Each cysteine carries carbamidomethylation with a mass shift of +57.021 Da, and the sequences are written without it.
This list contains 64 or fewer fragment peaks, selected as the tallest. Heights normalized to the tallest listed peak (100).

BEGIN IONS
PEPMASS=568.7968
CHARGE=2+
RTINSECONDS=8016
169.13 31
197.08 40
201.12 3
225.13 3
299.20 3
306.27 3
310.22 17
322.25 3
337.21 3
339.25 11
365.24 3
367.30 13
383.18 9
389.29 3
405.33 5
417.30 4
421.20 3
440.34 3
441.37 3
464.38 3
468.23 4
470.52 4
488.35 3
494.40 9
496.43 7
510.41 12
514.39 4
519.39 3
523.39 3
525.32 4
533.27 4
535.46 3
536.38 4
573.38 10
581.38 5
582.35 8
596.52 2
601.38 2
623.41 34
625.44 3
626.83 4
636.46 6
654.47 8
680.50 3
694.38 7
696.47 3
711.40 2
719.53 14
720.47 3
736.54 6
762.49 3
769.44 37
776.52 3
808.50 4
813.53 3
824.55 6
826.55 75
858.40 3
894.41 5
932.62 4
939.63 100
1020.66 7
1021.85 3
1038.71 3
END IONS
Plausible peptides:
1) EISAISMVMR	high
Monoisotopic mass: 1135.5730 Da; Error: +5.4 ppm; Share of listed intensity explained: 19%; Bond coverage: 6 of 9; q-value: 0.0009; Order taken from the database: E1-I2, S3-A4, M9-R10
Fragment ions: 623.41 [y5] | 719.53 [y6-NH3] | 573.38 [a6] | 383.18 [b4-H2O] | 496.43 [b5-H2O] | 736.54 [y6] | 894.41 [y8] | 405.33 [y3] | 536.38 [y4] | 514.39 [b5] | 225.13 [b2-H2O] | 720.47 [y6-NH3 M+1] | 519.39 [y4-NH3] | 306.27 [y2] | 813.53 [b8-H2O] | 601.38 [b6]

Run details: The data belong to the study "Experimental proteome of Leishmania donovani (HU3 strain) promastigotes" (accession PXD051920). The sample under study is from Leishmania donovani. Sample conditions: strain: HU3; material: promastigote cells; time: mid-logarithmic growth phase; medium: RPMI with 10% fetal bovine serum and hemin. The proteins underwent trypsin digestion. Mass spectrometer: LTQ Orbitrap Velos. The fragment scans are low resolution (about ±0.5 m/z).